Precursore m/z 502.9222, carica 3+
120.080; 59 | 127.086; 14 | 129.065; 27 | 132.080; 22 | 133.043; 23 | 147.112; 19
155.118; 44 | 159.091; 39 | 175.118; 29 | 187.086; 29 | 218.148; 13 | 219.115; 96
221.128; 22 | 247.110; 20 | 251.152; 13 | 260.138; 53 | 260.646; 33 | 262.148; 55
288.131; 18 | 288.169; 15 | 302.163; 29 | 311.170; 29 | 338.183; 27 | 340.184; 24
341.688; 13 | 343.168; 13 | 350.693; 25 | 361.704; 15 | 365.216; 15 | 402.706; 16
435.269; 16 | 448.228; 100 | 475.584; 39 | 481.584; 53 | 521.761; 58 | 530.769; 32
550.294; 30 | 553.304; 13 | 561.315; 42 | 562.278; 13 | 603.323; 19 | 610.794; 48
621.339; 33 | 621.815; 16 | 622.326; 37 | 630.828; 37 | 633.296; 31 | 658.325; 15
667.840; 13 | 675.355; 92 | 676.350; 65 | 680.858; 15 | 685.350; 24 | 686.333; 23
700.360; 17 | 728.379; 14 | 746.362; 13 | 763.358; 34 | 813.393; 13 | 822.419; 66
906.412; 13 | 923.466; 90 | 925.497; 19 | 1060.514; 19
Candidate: M(ox)VSLHTFNLWSR
Confidence: 99%
Calculated monoisotopic mass: 1505.7449 Da; Precursor error: -0.1 ppm; Bonds covered: 9 of 11; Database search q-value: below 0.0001; Protein's organism: Caenorhabditis elegans; Residues the ladder does not order: M1-V2, S3-L4
What each peak is: 120.080 -> F immonium, 159.091 -> W immonium, 175.118 -> y1, 219.115 -> a2, 247.110 -> b2, 262.148 -> y2, 338.183 -> y5++, 343.168 -> b6++, 402.706 -> y6-H2O++, 448.228 -> y3, 481.584 -> precursor-CH4SO+++, 521.761 -> b9-NH3++, 530.769 -> y8++, 561.315 -> y4, 621.815 -> y10-H2O++, 630.828 -> y10++, 658.325 -> y5-NH3, 675.355 -> y5, 822.419 -> y6, 923.466 -> y7, 1060.514 -> y8

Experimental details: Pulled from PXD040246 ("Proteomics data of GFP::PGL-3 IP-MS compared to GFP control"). The origin of the sample is Caenorhabditis elegans. The sample: material: embryos; treatment: heat stress (26 °C); extract: GFP-Trap immunoprecipitation. The proteins were cleaved with trypsin. Instrument: Orbitrap Exploris 480; fragmentation: HCD.